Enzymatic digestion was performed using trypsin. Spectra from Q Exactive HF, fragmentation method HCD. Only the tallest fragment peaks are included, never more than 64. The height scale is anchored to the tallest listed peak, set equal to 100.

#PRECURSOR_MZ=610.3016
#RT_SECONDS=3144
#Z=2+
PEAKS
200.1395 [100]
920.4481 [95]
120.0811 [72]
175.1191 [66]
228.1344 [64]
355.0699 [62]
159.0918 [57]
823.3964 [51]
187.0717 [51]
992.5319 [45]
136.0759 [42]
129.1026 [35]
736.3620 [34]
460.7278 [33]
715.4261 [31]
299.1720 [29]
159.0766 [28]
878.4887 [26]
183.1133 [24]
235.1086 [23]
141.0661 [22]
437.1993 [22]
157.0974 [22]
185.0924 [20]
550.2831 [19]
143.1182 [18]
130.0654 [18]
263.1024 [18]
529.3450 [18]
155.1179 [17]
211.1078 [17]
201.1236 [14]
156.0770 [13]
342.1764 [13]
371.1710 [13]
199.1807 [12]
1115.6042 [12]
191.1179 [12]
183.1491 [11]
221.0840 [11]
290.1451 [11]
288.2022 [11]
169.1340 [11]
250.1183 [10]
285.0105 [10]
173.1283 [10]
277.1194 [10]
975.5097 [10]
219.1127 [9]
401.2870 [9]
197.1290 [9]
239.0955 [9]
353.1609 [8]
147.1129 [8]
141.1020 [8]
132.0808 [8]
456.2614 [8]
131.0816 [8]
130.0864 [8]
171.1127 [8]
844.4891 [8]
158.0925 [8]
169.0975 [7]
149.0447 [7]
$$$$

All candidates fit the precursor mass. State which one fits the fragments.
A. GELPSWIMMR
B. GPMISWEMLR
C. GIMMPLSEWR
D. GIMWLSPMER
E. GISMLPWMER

Option: A; peptide: GELPSWIMMR. Matching b and y ions: 8 for A, 2 for B, 2 for C, 2 for D and 2 for E.

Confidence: 99%
Fragment ions: y1-NH3 = 158.0925 | a2 = 159.0766 | immonium W = 159.0918 | y1 = 175.1191 | b2 = 187.0717 | int. PSW-H2O = 353.1609 | int. PSW = 371.1710 | y3 = 437.1993 | y7++ = 460.7278 | y4 = 550.2831 | y5 = 736.3620 | y6 = 823.3964 | y7 = 920.4481